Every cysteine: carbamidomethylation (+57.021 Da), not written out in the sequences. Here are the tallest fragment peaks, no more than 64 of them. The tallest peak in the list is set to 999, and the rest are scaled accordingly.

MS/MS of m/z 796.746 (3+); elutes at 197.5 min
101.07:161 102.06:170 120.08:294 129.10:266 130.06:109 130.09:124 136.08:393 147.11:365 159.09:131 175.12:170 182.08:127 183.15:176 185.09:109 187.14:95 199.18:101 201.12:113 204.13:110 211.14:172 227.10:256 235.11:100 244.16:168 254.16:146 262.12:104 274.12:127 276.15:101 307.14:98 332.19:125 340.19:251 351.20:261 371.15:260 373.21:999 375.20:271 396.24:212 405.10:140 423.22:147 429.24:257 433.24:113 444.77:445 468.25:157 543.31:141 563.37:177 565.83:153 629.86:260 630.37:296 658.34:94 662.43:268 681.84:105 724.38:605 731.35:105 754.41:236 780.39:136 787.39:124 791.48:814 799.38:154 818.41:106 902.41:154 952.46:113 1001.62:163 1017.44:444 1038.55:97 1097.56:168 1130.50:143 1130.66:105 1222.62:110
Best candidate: PRPVIVEPLEQLDDEDGLPEK
Match probability: 0.99
Chemical formula: C105H170N26O37; Calculated mass: 2387.2220 Da; Share of listed intensity explained: 56%; Bonds covered: 16 of 20; Observed mass: 2387.216 Da
Fragment ions: [(147.11, "y1"), (276.15, "y2"), (373.21, "y3"), (543.31, "y5"), (658.34, "y6"), (787.39, "y7"), (902.41, "y8"), (1017.44, "y9"), (799.38, "y14++"), (254.16, "b2"), (563.37, "b5"), (662.43, "b6"), (791.48, "b7"), (396.24, "b7++"), (444.77, "b8++"), (1001.62, "b9"), (1130.66, "b10"), (565.83, "b10++"), (629.86, "b11++"), (129.10, "y1-H2O"), (130.09, "y1-NH3"), (183.15, "internal PL-CO"), (211.14, "internal PL"), (227.10, "internal EP"), (340.19, "internal EPL"), (468.25, "internal PLEQ"), (101.07, "immonium Q"), (102.06, "immonium E"), (630.37, "b11++ M+1")]

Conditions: The sample was taken from Homo sapiens. Sample details: material: cell line; strain: 59M. Peptide fragmentation: HCD.